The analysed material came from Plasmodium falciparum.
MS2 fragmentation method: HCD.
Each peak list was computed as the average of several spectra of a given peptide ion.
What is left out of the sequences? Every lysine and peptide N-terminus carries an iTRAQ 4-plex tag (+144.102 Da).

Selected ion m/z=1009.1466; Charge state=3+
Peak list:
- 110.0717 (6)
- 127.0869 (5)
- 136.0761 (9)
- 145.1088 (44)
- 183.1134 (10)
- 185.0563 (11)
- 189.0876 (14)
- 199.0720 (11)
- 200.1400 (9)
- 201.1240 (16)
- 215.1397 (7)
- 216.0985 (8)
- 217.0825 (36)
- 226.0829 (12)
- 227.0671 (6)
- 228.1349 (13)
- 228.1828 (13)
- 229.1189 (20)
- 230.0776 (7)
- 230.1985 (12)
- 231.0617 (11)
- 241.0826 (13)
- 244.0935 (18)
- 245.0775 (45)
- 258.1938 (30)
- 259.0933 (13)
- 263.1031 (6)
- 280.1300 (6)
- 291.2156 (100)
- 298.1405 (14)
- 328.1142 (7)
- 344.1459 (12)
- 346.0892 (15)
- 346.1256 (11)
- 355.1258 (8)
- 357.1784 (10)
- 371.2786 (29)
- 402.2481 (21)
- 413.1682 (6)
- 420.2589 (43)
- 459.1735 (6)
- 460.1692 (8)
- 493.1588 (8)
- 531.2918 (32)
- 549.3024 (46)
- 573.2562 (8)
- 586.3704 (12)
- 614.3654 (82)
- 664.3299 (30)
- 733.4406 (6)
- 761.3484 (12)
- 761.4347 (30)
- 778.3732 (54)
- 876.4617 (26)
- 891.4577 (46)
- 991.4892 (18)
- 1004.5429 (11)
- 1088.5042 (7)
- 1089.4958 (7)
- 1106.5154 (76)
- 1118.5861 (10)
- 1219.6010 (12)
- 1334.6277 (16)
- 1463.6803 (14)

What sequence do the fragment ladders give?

The precursor, m/z 1009.1466 with charge state 3+, has neutral mass 3024.418 Da.

y-ion series, C-terminus onward, starting at 19.018 (water plus a proton):
y1 291.2156: +272.1978 = K(+144.10)
y2 420.2589: +129.0433 = E
y3 549.3024: +129.0435 = E
y4 664.3299: +115.0275 = D
y5 778.3732: +114.0433 = N
y6 891.4577: +113.0845 = L/I
y7 1004.5429: +113.0852 = L/I
y8 1118.5861: +114.0432 = N
Taking the last y ion from MH+ leaves 1906.84 = a gap that this step does not resolve

Reading the b ions from the N-terminus, with a proton (1.007) as the start:
b1 258.1938: +257.1865 = L/I with the terminal +144.10
b2 371.2786: +113.0848 = L/I
b4 614.3654: +243.0868 = a gap that may be D + Q, or E + N, or G + W (this step gives no order)
b5 761.4347: +147.0693 = F
b6 876.4617: +115.0270 = D
b7 991.4892: +115.0275 = D
b8 1106.5154: +115.0262 = D
b9 1219.6010: +113.0856 = L/I
b10 1334.6277: +115.0267 = D
b11 1463.6803: +129.0526 = E

From b 1463.6803, y 1118.5861 and the neutral mass: 444.17 = a gap that this step does not resolve

Reading, N- to C-terminus: LL{243.0868}FDDDLDE{444.17}NLLNDEEK (unresolved stretches are given as masses). Leu and Ile weigh the same, so both are written L.

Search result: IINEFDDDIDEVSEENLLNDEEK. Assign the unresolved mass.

NE accounts for the 243.0868 gap (calc. 243.086).
VSEE accounts for the 444.17 gap (calc. 444.186).
Calculated mass 3024.418 Da; observed 3024.418 Da.

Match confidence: confident
Interpreted peaks: y1 291.2156, y2 420.2589, y3 549.3024, y4 664.3299, y5 778.3732, y6 891.4577, y7 1004.5429, y8 1118.5861, b1 258.1938, b2 371.2786, b4 614.3654, b5 761.4347, b6 876.4617, b7 991.4892, b8 1106.5154, b9 1219.6010, b10 1334.6277, b11 1463.6803, y2-H2O 402.2481, y3-H2O 531.2918, y5-NH3 761.3484, b8-H2O 1088.5042, b8-NH3 1089.4958, a1 230.1985, a4 586.3704, a5 733.4406, internal-SE-CO 189.0876, internal-SE-H2O 199.0720, internal-IN-CO 200.1400, internal-DI-CO 201.1240, internal-NE-CO 216.0985, internal-SE 217.0825, internal-NE-H2O 226.0829, internal-DE-H2O 227.0671, internal-IN 228.1349, internal-DI 229.1189, internal-ND 230.0776, internal-DD 231.0617, internal-EE-H2O 241.0826, internal-NE 244.0935, internal-DE 245.0775, internal-EE 259.0933, internal-FD 263.1031, internal-SEE-H2O 328.1142, internal-DDI 344.1459, internal-DDD 346.0892, internal-SEE 346.1256, internal-INE 357.1784, internal-DDDI 459.1735, internal-SEEN 460.1692, internal-FDDD 493.1588, intact tag 145.1088